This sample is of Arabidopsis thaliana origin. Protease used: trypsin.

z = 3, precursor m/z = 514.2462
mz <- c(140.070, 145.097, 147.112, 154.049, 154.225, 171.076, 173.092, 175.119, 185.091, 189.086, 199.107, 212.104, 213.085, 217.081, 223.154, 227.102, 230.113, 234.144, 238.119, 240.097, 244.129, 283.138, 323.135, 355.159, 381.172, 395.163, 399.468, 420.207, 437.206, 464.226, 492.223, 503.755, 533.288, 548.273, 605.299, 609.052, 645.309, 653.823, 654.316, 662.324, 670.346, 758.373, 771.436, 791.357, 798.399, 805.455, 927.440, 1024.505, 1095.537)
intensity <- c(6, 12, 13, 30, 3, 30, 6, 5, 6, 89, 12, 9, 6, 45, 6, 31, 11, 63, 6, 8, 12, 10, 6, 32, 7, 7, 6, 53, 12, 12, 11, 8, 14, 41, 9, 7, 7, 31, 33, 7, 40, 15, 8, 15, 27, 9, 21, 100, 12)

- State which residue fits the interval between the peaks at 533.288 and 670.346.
  Between the peaks lies a gap of 137.058, matching histidine (H), for which the residue mass is 137.059.

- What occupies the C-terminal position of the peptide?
  Lysine, written K.

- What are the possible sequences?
  SEQTAPEQHIGESK
Est. probability: 0.99
Close rivals: none

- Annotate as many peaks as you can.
  147.112: y1
234.144: y2
420.207: y4
533.288: y5
670.346: y6
798.399: y7
927.440: y8
464.226: y8++
1024.505: y9
1095.537: y10
548.273: y10++
217.081: b2
173.092: y3-H2O++
503.755: y9-H2O++
653.823: y12-H2O++
654.316: y12-NH3++
189.086: a2
199.107: internal PE-CO
212.104: internal QT-H2O
227.102: internal PE
230.113: internal QT
355.159: internal PEQ
395.163: internal EQH
605.299: internal PEQHI
662.324: internal PEQHIG

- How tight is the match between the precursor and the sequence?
  The calculated value is m/z 514.2461, and the resulting error is +0.2 ppm.